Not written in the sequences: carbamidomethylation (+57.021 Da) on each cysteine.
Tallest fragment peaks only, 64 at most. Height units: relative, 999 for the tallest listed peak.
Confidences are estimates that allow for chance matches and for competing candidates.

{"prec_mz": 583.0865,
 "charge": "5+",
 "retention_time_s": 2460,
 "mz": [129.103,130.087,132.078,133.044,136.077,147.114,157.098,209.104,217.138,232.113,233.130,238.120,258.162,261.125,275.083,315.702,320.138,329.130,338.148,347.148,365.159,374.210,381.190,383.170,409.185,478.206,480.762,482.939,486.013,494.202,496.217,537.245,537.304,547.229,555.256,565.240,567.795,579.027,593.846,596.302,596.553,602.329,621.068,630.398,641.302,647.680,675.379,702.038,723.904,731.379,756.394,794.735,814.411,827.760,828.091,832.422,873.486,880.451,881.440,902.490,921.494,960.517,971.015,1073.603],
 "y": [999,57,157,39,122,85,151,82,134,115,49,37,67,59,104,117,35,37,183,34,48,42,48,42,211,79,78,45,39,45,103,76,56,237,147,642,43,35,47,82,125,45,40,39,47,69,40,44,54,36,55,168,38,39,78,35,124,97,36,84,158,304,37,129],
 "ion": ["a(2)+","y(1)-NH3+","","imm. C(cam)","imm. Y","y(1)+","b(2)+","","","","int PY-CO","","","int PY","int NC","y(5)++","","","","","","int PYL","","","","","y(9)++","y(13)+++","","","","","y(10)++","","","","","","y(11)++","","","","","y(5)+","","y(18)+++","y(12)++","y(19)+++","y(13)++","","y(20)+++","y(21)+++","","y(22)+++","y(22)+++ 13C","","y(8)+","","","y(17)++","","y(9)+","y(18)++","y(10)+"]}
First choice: GVNCVDYYHGGDKPYLISGADDRLVK - almost certain, 99%
Chemical formula: C128H195N35O41S
Theoretical neutral mass: 2910.3970 Da
Mass error: -0.3 ppm
Backbone bonds with an ion: 15 of 25
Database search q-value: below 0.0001
Protein: Coatomer subunit beta' (LOC113504086, A0A7E5WNS7)
Species: Trichoplusia ni
Neutral mass: 2910.396 Da
Order not shown by the fragments: G1-V2, N3-C4, G10-K13, G19-D21, D22-V25

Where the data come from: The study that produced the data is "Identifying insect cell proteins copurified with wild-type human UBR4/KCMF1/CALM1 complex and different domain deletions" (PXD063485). Origin (species): Trichoplusia ni. Experimental condition: strain: High Five cells; material: purified recombinant human UBR4/KCMF1/CALM1 complex with copurified insect proteins; extract: HisTrap affinity and size-exclusion purification. Protein cleavage by trypsin. Acquired on Orbitrap Exploris 480 with HCD.